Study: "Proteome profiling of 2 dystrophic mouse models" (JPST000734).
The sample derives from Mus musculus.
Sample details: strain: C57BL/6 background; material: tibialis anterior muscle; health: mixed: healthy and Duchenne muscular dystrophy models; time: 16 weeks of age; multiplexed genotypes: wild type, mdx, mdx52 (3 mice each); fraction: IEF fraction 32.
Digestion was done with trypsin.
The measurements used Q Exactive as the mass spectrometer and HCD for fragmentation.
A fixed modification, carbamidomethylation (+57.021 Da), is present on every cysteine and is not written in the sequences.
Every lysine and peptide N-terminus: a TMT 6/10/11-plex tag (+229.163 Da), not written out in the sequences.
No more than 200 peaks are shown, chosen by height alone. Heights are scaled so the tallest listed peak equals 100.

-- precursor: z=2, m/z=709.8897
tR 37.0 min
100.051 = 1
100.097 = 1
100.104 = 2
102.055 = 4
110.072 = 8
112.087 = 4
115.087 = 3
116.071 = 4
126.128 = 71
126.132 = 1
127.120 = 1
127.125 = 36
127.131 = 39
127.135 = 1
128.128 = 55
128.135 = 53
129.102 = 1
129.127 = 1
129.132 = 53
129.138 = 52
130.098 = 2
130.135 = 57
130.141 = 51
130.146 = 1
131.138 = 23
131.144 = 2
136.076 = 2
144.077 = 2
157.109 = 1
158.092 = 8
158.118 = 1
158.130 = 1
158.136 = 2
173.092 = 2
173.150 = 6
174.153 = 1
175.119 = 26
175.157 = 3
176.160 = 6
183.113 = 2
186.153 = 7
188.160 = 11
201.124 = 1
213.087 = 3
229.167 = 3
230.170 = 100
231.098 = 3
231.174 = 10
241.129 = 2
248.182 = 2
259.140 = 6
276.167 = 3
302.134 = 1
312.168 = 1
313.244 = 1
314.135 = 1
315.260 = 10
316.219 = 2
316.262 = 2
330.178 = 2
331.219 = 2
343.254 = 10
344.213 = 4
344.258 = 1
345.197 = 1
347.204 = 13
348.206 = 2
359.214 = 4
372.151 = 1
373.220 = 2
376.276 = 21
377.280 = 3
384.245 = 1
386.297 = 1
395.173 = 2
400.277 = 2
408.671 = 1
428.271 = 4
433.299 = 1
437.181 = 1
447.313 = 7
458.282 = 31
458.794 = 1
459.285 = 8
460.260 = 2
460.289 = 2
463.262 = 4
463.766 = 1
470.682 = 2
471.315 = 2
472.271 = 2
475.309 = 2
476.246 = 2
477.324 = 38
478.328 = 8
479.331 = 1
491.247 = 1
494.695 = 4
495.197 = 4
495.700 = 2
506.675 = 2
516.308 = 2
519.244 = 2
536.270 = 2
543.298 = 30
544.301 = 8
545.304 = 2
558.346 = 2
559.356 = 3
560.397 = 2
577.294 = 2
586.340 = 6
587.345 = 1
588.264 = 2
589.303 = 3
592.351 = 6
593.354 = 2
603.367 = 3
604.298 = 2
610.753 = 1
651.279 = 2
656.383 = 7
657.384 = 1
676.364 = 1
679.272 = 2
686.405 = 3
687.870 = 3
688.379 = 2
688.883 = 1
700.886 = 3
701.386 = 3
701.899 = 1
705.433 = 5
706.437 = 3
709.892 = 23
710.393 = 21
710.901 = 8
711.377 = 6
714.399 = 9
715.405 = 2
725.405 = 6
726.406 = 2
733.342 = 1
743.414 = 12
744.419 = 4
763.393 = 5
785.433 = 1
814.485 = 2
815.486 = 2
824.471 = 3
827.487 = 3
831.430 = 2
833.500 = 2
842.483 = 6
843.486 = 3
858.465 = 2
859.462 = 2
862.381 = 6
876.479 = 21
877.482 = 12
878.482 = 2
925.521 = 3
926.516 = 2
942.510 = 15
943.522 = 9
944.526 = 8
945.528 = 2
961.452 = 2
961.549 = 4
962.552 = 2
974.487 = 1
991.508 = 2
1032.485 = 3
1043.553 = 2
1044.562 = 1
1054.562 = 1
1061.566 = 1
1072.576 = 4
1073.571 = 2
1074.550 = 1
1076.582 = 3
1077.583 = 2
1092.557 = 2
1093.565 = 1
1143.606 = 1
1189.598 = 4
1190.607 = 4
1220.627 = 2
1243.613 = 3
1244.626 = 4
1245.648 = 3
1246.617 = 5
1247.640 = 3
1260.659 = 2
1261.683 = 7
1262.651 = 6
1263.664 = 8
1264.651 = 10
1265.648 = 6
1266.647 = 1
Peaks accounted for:
175.119  y1 +R
276.167  y2 +T
347.204  y3 +A
476.246  y4 +E
577.294  y5 +T
676.364  y6 +V
763.393  y7 +S
876.479  y8 +L
991.508  y9 +D
1092.557  y10 +T
428.271  b2 +PT
543.298  b3 +D
656.383  b4 +L
743.414  b5 +S
842.483  b6 +V
1072.576  b8 +TE
1143.606  b9 +A
157.109  y1-H2O
158.092  y1-NH3
259.140  y2-NH3
330.178  y3-NH3
858.465  y8-H2O
974.487  y9-NH3
1074.550  y10-H2O
725.405  b5-H2O
824.471  b6-H2O
925.521  b7-H2O
1054.562  b8-H2O
400.277  a2
814.485  a6
700.886  prec-H2O++
709.892  prec++
302.134  internal-TEA
102.055  imm E
112.087  imm R-NH3
230.170  intact tag
126.128  reporter
126.132  reporter
127.120  reporter
127.125  reporter
127.131  reporter
127.135  reporter
128.128  reporter
128.135  reporter
129.127  reporter
129.132  reporter
129.138  reporter
130.135  reporter
130.141  reporter
130.146  reporter
131.138  reporter
131.144  reporter
231.174  intact tag isotope
348.206  y3 isotope
544.301  b3 isotope
545.304  b3 2nd isotope
657.384  b4 isotope
701.386  prec-H2O++ isotope
710.393  prec++ isotope
710.901  prec++ 2nd isotope
726.406  b5-H2O isotope
744.419  b5 isotope
815.486  a6 isotope
843.486  b6 isotope
859.462  y8-H2O isotope
877.482  y8 isotope
878.482  y8 2nd isotope
1073.571  b8 isotope
1093.565  y10 isotope
Shortlist:
1. PTDLSVTEATR 0.99
Elemental formula: C57[13C]4H104N15[15N]O22
Calculated monoisotopic mass: 1417.7616 Da
Mass error: +2.3 ppm
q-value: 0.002
Protein: Myomesin-1 (Myom1, Q62234)
Location: 621-631
Order not fixed by the main ion series: none